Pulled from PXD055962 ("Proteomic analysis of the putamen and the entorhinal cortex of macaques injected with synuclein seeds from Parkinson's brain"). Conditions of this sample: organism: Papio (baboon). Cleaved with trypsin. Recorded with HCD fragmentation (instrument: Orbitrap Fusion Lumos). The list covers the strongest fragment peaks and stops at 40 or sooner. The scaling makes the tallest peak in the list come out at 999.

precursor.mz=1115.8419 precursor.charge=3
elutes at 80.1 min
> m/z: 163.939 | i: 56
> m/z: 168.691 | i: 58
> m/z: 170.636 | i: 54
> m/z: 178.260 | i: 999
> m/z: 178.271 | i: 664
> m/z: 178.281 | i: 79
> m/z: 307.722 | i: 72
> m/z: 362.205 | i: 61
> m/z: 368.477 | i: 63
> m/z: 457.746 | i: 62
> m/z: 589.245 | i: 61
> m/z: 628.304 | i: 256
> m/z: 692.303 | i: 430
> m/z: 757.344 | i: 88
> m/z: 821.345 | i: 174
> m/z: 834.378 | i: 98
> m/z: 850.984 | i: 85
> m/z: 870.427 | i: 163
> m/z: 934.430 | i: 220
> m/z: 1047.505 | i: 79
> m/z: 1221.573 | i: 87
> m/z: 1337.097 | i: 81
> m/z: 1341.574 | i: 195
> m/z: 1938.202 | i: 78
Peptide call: KTQQFFDEMADPDLLEESSSLLEPSEM[Oxidation]GR
Assignment confidence: tentative
Assigned peaks: 692.303: y6, 628.304: y6-CH4SO, 934.430: y8, 1341.574: b11, 821.345: y7, 870.427: y8-CH4SO, 757.344: y7-CH4SO, 1221.573: y11, 1047.505: y9